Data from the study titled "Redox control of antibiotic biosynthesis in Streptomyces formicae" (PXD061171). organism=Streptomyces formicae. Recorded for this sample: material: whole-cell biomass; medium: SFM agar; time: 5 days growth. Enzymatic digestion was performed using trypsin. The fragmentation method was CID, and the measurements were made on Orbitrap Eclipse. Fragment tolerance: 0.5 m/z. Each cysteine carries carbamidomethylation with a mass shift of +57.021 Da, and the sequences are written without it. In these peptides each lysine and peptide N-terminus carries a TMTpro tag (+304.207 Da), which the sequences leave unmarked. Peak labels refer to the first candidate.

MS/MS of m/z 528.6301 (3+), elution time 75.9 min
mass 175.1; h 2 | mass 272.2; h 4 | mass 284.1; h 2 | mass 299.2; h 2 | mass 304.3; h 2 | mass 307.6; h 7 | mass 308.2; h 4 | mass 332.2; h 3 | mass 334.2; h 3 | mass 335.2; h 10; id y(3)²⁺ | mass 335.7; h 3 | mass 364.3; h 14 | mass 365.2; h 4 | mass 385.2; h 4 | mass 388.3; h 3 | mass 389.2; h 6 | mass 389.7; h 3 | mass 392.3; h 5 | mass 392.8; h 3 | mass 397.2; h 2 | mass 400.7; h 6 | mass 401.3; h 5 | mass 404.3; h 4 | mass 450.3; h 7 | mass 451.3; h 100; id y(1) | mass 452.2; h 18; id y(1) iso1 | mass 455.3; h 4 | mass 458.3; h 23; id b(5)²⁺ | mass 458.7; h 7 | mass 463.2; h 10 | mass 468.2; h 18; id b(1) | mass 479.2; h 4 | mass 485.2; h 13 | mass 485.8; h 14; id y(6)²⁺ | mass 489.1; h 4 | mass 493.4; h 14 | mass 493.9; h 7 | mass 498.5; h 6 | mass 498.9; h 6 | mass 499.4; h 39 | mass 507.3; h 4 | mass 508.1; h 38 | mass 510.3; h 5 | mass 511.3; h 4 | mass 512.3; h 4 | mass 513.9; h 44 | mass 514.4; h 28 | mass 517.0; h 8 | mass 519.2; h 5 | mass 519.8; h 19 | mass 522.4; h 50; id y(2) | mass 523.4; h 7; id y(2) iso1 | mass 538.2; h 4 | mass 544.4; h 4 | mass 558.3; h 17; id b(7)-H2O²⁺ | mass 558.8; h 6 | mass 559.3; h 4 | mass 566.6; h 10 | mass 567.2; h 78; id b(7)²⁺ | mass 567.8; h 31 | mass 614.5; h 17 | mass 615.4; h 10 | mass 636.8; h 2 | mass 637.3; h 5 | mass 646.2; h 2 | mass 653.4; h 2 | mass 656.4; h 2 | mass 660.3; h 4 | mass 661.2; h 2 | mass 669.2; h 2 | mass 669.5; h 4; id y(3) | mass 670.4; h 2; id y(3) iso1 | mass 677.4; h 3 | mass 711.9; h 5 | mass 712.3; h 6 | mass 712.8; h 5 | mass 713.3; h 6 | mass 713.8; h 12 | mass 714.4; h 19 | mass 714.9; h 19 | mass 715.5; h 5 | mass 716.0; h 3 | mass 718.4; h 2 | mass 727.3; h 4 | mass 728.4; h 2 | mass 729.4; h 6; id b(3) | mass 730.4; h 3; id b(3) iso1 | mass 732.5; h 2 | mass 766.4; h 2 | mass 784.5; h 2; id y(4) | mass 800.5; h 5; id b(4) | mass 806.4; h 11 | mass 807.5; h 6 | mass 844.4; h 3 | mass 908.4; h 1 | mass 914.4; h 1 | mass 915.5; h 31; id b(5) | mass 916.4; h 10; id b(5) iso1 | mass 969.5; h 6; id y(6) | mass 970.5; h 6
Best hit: YFNADFAK, probability 99%
Modifications: only the fixed ones
Molecular formula: C63[13C]14H112N12[15N]4O19
Precursor error: +2.8 ppm
Protein: Substrate-binding region of ABC-type glycine betaine transport system (KY5_4924, A0A291QE94)
Location: 260-267
Observed mass: 1582.868 Da